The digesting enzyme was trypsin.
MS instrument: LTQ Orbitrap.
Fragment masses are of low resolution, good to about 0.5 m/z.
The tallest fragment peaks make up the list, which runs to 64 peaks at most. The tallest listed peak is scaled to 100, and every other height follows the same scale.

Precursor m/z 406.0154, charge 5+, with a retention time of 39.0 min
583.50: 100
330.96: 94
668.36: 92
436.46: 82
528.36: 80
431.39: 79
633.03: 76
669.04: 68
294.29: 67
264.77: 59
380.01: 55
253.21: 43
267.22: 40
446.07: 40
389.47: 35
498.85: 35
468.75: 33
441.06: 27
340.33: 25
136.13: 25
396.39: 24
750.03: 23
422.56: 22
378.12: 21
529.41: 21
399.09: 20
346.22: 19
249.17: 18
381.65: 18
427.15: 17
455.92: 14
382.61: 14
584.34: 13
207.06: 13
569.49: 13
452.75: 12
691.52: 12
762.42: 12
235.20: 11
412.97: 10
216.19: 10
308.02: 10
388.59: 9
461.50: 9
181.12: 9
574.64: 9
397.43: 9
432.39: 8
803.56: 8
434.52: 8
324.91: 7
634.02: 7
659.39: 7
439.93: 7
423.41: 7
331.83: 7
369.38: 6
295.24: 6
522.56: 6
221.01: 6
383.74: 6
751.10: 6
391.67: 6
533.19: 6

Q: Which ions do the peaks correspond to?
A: y1 = 181.12, y2 = 294.29, y3 = 431.39, y3^2+ = 216.19, y4 = 528.36, y4^2+ = 264.77, y5 = 691.52, y6 = 762.42, y9^3+ = 369.38, y11^3+ = 455.92, y12^3+ = 498.85, b2 = 267.22, b4 = 533.19, b6^2+ = 412.97, b7^2+ = 461.50, b9^2+ = 583.50, b9^3+ = 389.47, b10^2+ = 633.03, b11^2+ = 668.36, b11^3+ = 446.07, b12^2+ = 750.03, b2-18 = 249.17, b11-18^2+ = 659.39, immonium Y = 136.13, y3 isotope = 432.39, y4 isotope = 529.41

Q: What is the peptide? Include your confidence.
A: HEEHER(+6.02)PPFVAYPHLR(+6.02)
Reliability: 99%
Could also be: n/a

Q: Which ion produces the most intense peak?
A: The ion b9^2+ gives the peak at m/z 583.50; it corresponds to the first 9 residues (HEEHERPPF), charge 2+.

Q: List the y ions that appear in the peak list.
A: y1, y2, y3, y4, y5, y6, y9, y11 and y12.

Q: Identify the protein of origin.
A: Cytochrome c oxidase subunit 6A1, mitochondrial (Cox6a1, P43024), residues 65 to 80.